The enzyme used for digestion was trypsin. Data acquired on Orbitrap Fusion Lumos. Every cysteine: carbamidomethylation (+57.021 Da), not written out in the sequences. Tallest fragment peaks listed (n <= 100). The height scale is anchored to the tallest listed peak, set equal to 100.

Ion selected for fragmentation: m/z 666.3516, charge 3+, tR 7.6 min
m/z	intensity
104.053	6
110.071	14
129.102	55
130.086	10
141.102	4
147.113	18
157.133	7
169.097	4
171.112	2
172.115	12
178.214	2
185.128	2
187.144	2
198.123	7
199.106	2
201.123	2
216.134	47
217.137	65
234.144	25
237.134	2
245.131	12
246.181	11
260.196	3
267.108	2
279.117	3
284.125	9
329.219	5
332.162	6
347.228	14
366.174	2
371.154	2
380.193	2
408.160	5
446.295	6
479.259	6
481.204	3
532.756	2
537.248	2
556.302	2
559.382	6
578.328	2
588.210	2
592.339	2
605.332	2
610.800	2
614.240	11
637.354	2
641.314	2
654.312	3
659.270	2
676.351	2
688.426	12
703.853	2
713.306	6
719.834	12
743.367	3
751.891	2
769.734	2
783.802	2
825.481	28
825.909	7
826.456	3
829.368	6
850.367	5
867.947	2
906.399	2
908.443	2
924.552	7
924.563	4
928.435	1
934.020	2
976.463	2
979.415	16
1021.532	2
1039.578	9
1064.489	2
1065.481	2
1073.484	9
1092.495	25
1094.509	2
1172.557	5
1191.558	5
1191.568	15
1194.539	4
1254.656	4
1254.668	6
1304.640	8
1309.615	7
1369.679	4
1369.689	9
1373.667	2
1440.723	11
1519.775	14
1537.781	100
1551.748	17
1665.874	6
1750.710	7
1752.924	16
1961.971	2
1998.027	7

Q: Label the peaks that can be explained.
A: 147.113 y1 +K | 234.144 y2 +S | 347.228 y3 +L | 446.295 y4 +V | 559.382 y5 +L | 688.426 y6 +E | 825.481 y7 +H | 924.552 y8 +V | 1039.578 y9 +D | 1254.668 y11 +SQ | 1369.689 y12 +D | 1440.723 y13 +A | 1537.781 y14 +P | 1665.874 y15 +K | 1752.924 y16 +S | 245.131 b2 +MI | 332.162 b3 +S | 743.367 b7 | 1073.484 b10 +SQD | 537.248 b10^2 | 1172.557 b11 +V | 1309.615 b12 +H | 719.834 b13^2 +E | 1551.748 b14 +L | 825.909 b15^2 +V | 129.102 y1-H2O | 130.086 y1-NH3 | 216.134 y2-H2O | 329.219 y3-H2O | 676.351 y12-H2O^2 | 1519.775 y14-H2O | 867.947 y16-H2O^2 | 217.137 a2 | 141.102 internal PA-CO | 169.097 internal PA | 201.123 internal IS | 237.134 internal VH | 267.108 internal HE | 284.125 internal PAD | 366.174 internal VHE | 371.154 internal PADS | 380.193 internal HEL | 479.259 internal VHEL | 481.204 internal DVHE | 614.240 internal PADSQD | 104.053 imm M | 110.071 imm H

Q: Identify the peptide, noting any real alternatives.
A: MISKPADSQDVHELVLSK [99%]

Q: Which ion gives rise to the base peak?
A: You are looking at y14 at m/z 1537.781, which corresponds to the last 14 residues (PADSQDVHELVLSK), charge 1+.

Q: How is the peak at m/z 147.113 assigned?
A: The peak at m/z 147.113 belongs to y1, i.e. the last residue (K), charge 1+.

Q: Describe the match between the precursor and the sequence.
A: Theoretical m/z 666.3506; mass error +1.5 ppm.

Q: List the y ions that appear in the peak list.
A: y1, y2, y3, y4, y5, y6, y7, y8, y9, y11, y12, y13, y14, y15 and y16.